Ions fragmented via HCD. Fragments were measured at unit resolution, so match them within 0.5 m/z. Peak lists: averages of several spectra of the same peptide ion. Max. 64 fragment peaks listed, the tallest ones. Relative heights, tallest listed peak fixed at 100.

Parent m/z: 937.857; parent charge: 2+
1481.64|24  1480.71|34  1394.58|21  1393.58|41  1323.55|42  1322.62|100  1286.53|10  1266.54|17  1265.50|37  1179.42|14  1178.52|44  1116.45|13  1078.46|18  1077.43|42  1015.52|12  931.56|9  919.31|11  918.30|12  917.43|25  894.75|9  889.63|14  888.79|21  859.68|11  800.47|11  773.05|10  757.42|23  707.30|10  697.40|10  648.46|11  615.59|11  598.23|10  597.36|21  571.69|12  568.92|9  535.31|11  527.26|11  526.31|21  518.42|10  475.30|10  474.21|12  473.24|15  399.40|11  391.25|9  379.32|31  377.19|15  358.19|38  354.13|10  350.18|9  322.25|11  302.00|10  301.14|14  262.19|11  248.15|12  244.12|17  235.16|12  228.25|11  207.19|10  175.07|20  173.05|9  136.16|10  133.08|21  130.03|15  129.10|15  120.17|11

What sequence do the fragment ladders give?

The precursor ion (m/z 937.857, charge 2+) has a neutral mass of 1873.699 Da.

y ions read from the C-terminal end; the starting point is water plus a proton (19.018):
y1 175.07: +156.05 = R
y2 322.25: +147.18 = F
y3 379.32: +57.07 = G
y4 526.31: +146.99 = F
y5 597.36: +71.05 = A
y? 757.42: +160.06 = maybe C + G; order not shown
y? 917.43: +160.01 = maybe C + G; order not shown
y? 1077.43: +160.00 = maybe C + G; order not shown
y? 1178.52: +101.09 = T
y? 1265.50: +86.98 = S
y? 1322.62: +57.12 = G
y? 1393.58: +70.96 = A
y? 1480.71: +87.13 = S
From the end of the y ladder to the whole peptide (MH+): 394.00 = a gap, not read here

These singly charged ions give only part of the sequence: [gap 394.00]SAGST[gap 160.00][gap 160.01][gap 160.06]AFGFR.

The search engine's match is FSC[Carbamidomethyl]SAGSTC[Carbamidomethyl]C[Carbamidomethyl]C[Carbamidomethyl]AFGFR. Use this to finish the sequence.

394.00 Da is FSC[Carbamidomethyl], whose residues add up to 394.131.
160.00 Da is C[Carbamidomethyl], whose residues add up to 160.031.
160.01 Da is C[Carbamidomethyl], whose residues add up to 160.031.
160.06 Da is C[Carbamidomethyl], whose residues add up to 160.031.
Peptide mass: 1873.700 Da (calculated).

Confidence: almost certain
Fragment matches:
175.07 → y1
207.19 → a2
235.16 → b2
322.25 → y2
377.19 → b3-H2O
379.32 → y3
526.31 → y4
535.31 → b5-H2O
597.36 → y5
598.23 → y5 13C
697.40 → b7 or y12++
757.42 → y6
917.43 → y7
918.30 → y7 13C
1077.43 → y8
1078.46 → y8 13C
1178.52 → y9
1179.42 → y9 13C
1265.50 → y10
1266.54 → y10 13C
1322.62 → y11
1323.55 → y11 13C
1393.58 → y12
1394.58 → y12 13C
1480.71 → y13
1481.64 → y13 13C